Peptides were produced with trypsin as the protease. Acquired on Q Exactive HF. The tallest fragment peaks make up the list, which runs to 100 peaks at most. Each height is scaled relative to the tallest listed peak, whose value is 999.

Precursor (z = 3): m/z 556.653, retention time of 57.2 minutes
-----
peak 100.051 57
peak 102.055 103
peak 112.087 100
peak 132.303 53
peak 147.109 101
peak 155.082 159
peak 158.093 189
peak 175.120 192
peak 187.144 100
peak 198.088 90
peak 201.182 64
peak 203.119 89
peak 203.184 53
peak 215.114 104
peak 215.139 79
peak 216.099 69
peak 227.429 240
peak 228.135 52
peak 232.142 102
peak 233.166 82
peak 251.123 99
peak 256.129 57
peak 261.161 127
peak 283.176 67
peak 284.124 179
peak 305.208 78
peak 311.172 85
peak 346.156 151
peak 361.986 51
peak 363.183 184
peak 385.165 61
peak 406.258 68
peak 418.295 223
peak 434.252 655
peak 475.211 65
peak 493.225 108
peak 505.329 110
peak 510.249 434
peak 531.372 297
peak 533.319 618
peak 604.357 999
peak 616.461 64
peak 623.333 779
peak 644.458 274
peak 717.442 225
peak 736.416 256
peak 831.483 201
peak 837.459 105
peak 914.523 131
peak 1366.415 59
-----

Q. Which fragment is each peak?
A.
175.12,y1 +R
232.14,y2 +G
363.18,y3 +M
510.25,y4 +F
623.33,y5 +I
736.42,y6 +I
837.46,y7 +T
434.25,b1 +[+304.2054]-E
533.32,b2 +V
604.36,b3 +A
717.44,b4 +L
831.48,b5 +N
158.09,y1-NH3
215.11,y2-NH3
346.16,y3-NH3
493.23,y4-NH3
914.52,b6-H2O
406.26,a1
505.33,a2
187.14,internal-TI-CO
198.09,internal-NT-H2O
215.14,internal-TI
216.10,internal-NT
228.14,internal-LN
233.17,internal-IF-CO
261.16,internal-IF
102.06,Imm-E
112.09,Imm-R-NH3

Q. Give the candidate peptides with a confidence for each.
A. [+304.2054]-EVALNTIIFMGR, confident, 99%

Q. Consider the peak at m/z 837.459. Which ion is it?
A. The peak at m/z 837.459 is the ion y7, which here means the last 7 residues (TIIFMGR), charge 1+.

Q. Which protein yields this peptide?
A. Antithrombin-III (SERPINC1, P41361, Bos taurus), residues 447 to 458 (other genes whose proteins hold it: 1).

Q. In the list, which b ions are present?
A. b1, b2, b3, b4 and b5.

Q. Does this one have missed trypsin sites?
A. Zero.